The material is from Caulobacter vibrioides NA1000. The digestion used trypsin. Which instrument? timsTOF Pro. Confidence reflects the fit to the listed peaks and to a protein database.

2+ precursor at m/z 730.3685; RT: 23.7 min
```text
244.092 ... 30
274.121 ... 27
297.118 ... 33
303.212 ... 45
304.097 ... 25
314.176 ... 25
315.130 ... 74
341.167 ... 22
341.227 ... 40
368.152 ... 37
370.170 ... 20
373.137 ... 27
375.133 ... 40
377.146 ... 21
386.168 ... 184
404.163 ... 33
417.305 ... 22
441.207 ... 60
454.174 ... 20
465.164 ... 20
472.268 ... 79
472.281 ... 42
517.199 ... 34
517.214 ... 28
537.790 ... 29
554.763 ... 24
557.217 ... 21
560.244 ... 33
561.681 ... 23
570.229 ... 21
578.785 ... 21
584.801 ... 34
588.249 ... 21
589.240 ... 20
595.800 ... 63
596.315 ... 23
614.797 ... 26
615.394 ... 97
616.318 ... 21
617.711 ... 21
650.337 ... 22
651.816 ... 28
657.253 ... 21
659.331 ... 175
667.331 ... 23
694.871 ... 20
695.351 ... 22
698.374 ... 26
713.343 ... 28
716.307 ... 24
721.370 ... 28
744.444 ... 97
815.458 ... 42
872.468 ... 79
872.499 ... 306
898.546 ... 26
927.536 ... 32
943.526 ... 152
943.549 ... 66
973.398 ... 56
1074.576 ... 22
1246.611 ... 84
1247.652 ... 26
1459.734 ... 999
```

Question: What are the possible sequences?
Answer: AAAGDMAGAEQALRK [99%]

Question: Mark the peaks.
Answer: AGD internal = 244.092; y2 = 303.212; GDM internal = 304.097; AAGD internal = 315.130; b5-H2O = 368.152; AGDM internal = 375.133; b5 = 386.168; y9 2+ = 472.268; b6 = 517.214; y10 2+ = 537.790; b7-H2O = 570.229; b7 = 588.249; y12-H2O 2+ = 614.797; y5 = 615.394; y13-H2O 2+ = 650.337; y13 2+ = 659.331; b9 = 716.307; parent-H2O 2+ = 721.370; y6 = 744.444; y7 = 815.458; y8 = 872.499; y9 = 943.526; b11 = 973.398; y10 = 1074.576; y12 = 1246.611; parent = 1459.734

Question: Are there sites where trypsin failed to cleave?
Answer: 1, namely after R14.

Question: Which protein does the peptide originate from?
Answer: Cytochrome c-type biogenesis protein ccmI (CCNA_02850, A0A0H3CBP2), residues 166 to 180.